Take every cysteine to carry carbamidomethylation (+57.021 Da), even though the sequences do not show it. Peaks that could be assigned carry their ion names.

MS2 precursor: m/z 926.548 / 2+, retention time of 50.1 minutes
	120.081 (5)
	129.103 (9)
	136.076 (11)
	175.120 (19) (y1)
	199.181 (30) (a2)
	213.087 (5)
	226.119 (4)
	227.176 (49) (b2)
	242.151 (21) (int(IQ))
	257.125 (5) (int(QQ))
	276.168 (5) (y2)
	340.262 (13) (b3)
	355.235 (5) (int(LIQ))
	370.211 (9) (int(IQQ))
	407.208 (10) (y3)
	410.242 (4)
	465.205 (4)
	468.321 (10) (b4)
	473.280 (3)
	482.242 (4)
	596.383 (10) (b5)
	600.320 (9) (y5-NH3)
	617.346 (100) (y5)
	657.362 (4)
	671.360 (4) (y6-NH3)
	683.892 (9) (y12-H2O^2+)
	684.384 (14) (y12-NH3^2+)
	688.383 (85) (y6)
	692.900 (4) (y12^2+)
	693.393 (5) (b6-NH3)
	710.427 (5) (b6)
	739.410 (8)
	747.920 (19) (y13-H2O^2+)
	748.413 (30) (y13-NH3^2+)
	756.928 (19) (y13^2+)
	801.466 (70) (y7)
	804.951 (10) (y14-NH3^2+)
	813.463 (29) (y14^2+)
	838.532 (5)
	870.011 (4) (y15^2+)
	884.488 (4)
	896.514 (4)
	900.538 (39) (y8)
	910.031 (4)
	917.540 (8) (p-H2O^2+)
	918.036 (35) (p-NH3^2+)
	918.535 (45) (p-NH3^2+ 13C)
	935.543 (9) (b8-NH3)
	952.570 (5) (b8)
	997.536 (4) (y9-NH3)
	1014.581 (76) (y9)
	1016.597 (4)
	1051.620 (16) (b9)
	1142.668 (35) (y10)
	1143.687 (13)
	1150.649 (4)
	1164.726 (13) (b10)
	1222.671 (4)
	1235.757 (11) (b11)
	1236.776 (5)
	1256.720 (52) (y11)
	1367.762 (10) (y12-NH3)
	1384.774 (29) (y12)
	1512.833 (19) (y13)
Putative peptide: LLIQQNKNVIAPLMTR (firm, 99%)
PTMs: none; Calculated mass: 1851.0764 Da; Observed mass: 1851.081 Da; Residues the ladder does not order: P12-L13

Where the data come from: Sample: Homo sapiens. Proteolysis was carried out with trypsin. Peptide fragmentation: HCD.